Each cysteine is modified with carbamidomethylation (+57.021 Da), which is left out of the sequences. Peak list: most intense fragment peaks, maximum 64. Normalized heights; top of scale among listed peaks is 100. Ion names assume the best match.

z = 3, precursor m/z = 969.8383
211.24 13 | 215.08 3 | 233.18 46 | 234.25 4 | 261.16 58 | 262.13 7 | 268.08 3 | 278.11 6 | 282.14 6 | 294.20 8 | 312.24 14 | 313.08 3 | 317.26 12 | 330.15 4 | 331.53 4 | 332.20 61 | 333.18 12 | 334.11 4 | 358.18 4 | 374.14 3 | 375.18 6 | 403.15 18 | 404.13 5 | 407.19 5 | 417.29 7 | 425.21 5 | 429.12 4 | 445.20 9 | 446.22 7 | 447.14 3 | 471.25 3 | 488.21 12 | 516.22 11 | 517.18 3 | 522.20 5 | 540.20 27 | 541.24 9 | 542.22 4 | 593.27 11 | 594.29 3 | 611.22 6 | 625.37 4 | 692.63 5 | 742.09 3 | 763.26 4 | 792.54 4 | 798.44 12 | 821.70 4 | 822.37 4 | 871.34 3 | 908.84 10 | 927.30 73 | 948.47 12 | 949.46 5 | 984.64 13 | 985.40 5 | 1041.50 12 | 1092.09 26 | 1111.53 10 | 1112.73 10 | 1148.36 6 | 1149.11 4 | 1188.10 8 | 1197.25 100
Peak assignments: y3 +GLK = 317.26, y5 +FE = 593.27, y9 = 948.47, y10 +Y = 1111.53, y17++ = 927.30, y18++ +D = 984.64, y19++ +L = 1041.50, y22+++ +PLT = 798.44, b3 +IAP = 282.14, b4 +Y = 445.20, b5 +A = 516.22, a5 = 488.21, y22-NH3++ or y22-H2O++ = 1188.10, b5 M+1 = 517.18, y5 M+1 = 594.29, y9 M+1 = 949.46
Best hit: IAPYAPLTLDPSSSVFHYGQAVFEGLK, confident, 99%
Precursor mass error: +2.6 ppm
Matched intensity: 27%
Bonds covered: 10 of 26
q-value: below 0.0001
Source protein: Branched-chain-amino-acid transaminase 1 (ilvE, O31461)
Species: Bacillus subtilis
Observed mass: 2906.493 Da

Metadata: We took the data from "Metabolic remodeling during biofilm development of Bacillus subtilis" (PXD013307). Organism(s): Bacillus subtilis subsp. subtilis NCIB 3610 = ATCC 6051 = DSM 10. Sample details: strain: NCIB 3610; material: pellicle biofilm cells; time: 28 h. For digestion, trypsin was used. Peptides were fragmented with HCD. Low-resolution MS/MS; allow 0.5 m/z on fragment masses.